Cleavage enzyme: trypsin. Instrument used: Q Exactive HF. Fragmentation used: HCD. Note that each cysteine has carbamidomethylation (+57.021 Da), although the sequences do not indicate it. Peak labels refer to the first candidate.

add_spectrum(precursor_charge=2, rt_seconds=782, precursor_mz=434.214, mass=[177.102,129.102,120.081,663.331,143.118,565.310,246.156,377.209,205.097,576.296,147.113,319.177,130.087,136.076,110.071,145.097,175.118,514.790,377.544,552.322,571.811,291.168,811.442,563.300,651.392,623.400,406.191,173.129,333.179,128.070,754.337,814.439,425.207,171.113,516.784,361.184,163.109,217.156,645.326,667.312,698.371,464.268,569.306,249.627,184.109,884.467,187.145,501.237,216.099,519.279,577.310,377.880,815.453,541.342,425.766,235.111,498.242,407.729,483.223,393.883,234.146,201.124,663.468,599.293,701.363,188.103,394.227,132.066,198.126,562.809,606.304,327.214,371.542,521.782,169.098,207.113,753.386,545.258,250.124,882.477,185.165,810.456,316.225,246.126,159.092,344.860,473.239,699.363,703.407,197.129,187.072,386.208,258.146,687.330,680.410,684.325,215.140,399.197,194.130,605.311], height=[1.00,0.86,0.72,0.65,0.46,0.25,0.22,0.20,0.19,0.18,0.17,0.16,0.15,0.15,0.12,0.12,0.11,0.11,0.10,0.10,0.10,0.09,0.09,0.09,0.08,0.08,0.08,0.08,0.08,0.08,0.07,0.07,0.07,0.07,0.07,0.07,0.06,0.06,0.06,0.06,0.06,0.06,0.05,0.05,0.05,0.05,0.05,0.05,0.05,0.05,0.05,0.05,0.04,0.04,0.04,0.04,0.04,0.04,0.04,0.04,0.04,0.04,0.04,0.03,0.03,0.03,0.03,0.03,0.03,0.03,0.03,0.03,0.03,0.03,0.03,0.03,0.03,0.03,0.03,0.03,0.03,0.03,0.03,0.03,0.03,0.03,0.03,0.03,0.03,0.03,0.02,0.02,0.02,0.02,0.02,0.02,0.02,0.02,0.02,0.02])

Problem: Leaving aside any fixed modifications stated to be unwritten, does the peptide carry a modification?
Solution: No reportable modification.

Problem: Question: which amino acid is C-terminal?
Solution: K = lysine.

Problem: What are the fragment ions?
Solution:
147.113	y1
234.146	y2
291.168	y3
406.191	y4
519.279	y5
576.296	y6
663.331	y7
205.097	b2
129.102	y1-H2O
130.087	y1-NH3
645.326	y7-H2O
177.102	a2
425.207	parent-H2O 2+
258.146	SGL internal
120.081	imm(F)

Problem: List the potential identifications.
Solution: GFSGLDGSK
Probability: 99%
Alternative assignments: none

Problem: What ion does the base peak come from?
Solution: At m/z 177.102 the ion is a2, which denotes the first 2 residues (GF), charge 1+, minus CO.

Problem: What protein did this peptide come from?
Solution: Collagen, type I, alpha 1b (COL1A1, A0A8D3A6M5), residues 197 to 205.

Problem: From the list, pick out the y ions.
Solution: y1, y2, y3, y4, y5, y6 and y7.